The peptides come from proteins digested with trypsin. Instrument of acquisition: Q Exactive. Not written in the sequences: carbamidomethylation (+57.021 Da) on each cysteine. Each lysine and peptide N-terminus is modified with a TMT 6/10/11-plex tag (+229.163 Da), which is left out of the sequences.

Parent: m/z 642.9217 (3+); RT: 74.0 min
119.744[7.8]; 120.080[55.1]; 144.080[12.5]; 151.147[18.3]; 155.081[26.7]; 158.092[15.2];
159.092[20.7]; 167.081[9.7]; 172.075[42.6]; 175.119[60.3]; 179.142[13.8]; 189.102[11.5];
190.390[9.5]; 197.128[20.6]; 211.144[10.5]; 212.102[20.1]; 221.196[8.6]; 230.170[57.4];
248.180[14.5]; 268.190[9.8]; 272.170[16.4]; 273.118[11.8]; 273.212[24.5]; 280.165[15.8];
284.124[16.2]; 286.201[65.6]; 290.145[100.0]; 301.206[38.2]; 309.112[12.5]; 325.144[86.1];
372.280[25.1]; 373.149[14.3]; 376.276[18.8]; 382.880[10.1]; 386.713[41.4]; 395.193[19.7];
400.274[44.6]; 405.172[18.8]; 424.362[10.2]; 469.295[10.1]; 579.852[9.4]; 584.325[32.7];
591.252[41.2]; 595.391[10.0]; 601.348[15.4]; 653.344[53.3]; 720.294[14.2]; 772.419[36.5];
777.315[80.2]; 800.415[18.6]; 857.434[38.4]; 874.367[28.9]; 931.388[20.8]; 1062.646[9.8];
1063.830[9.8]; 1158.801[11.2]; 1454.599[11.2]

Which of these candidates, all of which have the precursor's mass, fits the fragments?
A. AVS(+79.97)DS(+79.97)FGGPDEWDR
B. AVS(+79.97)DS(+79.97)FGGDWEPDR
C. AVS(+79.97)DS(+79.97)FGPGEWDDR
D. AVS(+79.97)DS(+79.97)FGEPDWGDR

Answer: C

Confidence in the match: 0.99
Peak annotations: 175.119 = y1, 290.145 = y2, 405.172 = y3, 591.252 = y4, 720.294 = y5, 777.315 = y6, 874.367 = y7, 931.388 = y8, 301.206 = b1, 400.274 = b2, 158.092 = y1-NH3, 273.118 = y2-NH3, 469.295 = b3-H3PO4, 584.325 = b4-H3PO4, 273.212 = a1, 372.280 = a2, 155.081 = internal GP, 212.102 = internal GPG, 284.124 = internal PGE, 373.149 = internal GEW, 120.080 = immonium F, 159.092 = immonium W, 230.170 = intact tag